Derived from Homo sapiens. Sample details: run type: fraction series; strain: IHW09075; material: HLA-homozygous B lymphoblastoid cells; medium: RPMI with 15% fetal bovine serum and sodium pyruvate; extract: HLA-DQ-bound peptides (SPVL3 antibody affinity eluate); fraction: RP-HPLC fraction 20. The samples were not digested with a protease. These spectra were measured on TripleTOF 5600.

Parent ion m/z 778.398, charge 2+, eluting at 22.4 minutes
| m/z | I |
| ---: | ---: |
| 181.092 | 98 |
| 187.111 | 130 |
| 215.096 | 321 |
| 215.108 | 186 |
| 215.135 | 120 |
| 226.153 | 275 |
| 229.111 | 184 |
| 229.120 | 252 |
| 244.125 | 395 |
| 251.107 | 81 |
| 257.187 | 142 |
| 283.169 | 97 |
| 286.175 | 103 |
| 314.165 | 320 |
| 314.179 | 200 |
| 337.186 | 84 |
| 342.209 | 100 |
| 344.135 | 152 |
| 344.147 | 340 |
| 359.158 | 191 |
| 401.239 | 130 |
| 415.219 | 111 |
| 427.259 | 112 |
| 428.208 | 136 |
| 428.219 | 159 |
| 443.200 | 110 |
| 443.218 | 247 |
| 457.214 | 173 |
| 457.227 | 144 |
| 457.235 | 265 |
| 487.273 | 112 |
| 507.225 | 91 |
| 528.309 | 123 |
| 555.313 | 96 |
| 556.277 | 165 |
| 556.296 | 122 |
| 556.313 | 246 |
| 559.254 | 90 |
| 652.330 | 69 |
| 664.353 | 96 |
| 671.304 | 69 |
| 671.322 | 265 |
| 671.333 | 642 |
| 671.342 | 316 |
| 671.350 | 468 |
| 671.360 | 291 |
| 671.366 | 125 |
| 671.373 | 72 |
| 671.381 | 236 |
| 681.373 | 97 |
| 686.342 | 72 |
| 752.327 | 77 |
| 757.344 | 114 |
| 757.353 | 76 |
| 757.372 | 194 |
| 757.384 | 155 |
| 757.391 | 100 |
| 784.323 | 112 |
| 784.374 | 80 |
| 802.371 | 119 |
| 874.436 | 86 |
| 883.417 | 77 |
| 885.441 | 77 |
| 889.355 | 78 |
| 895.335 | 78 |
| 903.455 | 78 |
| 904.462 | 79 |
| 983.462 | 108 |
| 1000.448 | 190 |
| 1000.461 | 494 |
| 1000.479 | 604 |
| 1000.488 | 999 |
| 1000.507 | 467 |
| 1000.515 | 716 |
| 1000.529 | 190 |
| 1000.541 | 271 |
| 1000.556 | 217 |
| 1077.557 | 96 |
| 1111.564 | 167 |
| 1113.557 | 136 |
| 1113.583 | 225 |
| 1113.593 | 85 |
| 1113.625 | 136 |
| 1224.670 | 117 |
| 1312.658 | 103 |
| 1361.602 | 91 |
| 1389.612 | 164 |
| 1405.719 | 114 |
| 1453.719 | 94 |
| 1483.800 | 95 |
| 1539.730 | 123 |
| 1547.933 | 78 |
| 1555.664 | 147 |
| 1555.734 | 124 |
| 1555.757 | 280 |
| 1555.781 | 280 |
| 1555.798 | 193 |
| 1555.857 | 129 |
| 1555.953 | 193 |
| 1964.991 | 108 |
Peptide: VDVELPTMPKDSPQ
Reliability: 0.99
Competing matches: nothing close
Modified residues: none | Chemical formula: C67H110N16O24S | Calculated monoisotopic mass: 1554.7600 Da | Share of listed intensity explained: 29% | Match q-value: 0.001 | Source protein: Interferon alpha/beta receptor 2 (IFNAR2, P48551) | Residues: 373-386
Identified fragments: {"a(2)": 187.111, "b(2)": 215.108, "y(2)": 244.125, "a(3)": 286.175, "b(3)": 314.165, "int(VEL)": 342.209, "int(DVE)": 344.147, "a(4)": 415.219, "int(PKDS)": 428.219, "b(4)": 443.218, "int(DVEL)": 457.227, "a(5)": 528.309, "y(5)-18": 556.277, "b(5)": 556.296, "y(6)": 671.333, "y(12)^2": 671.342, "y(7)-18": 784.374, "y(7)": 802.371, "b(8)": 885.441, "y(8)": 903.455, "y(8) isotope": 904.462, "y(9)-17": 983.462, "y(9)": 1000.479, "y(10)": 1113.557, "b(12)": 1312.658, "precursor": 1555.781}